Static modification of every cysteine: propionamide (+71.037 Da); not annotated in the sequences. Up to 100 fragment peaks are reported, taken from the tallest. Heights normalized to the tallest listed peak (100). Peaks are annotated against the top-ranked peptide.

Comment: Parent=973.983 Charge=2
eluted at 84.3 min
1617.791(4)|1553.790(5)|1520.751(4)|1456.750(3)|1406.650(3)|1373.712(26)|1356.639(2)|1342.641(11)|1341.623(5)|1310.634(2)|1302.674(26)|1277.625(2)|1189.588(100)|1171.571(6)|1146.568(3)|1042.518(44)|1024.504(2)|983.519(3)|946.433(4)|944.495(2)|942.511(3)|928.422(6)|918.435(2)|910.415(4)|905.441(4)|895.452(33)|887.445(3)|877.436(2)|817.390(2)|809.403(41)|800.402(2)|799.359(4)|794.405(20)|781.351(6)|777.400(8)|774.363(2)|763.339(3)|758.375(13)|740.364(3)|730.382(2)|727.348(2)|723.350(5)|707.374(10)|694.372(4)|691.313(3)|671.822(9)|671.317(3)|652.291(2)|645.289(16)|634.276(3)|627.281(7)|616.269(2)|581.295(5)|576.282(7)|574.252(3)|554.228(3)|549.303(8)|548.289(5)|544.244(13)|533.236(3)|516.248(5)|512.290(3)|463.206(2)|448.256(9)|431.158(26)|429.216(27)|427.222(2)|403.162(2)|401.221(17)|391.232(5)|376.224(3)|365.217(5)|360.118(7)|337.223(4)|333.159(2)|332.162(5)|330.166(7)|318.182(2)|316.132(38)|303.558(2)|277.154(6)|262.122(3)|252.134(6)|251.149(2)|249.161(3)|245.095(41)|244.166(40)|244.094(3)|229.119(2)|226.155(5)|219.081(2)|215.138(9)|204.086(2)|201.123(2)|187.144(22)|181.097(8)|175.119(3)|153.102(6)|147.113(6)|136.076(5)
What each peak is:
- 147.113: y1
- 244.166: y2
- 391.232: y3
- 448.256: y4
- 549.303: y5
- 707.374: y7
- 794.405: y8
- 895.452: y9
- 1042.518: y10
- 1189.588: y11
- 1302.674: y12
- 1373.712: y13
- 1520.751: y14
- 1617.791: y15
- 809.403: y15++
- 215.138: b2
- 330.166: b3
- 427.222: b4
- 574.252: b5
- 645.289: b6
- 758.375: b7
- 905.441: b8
- 226.155: y2-H2O
- 877.436: y9-H2O
- 1024.504: y10-H2O
- 1171.571: y11-H2O
- 1456.750: y14-CH4SO
- 1553.790: y15-CH4SO
- 777.400: y15-CH4SO++
- 800.402: y15-H2O++
- 581.295: b6-CH4SO
- 627.281: b6-H2O
- 694.372: b7-CH4SO
- 740.364: b7-H2O
- 187.144: a2
- 730.382: a7
- 201.123: int. LD-CO
- 219.081: int. M(ox)A
- 229.119: int. LD
- 245.095: int. PM(ox)
- 316.132: int. PM(ox)A
- 332.162: int. M(ox)AI
- 429.216: int. PM(ox)AI
- 431.158: int. DPM(ox)A
- 576.282: int. PM(ox)AIF
- 723.350: int. PM(ox)AIFF
Candidate: TLDPM(ox)AIFFTSGTTGFPK
Estimated confidence: confident, 99%
Next best: none
Modified residues: oxidation on M5 | Elemental formula: C90H135N19O27S | Intensity explained: 75% | Backbone bonds with an ion: 15 of 17 | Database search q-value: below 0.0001 | Source protein: Acyl-coenzyme A synthetase ACSM1, mitochondrial (ACSM1, Q9BEA2) | Protein positions: 217-234 | Precursor neutral mass: 1945.951 Da | Order taken from the database: T1-L2, G12-T13

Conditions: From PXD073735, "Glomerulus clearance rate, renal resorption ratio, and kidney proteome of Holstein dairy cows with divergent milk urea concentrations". Taxonomy: Bos taurus. Conditions of this sample: strain: German Holstein; material: kidney cortex and medulla; medium: total mixed ration, 15% crude protein. Protease: trypsin. The instrument used was Q Exactive HF.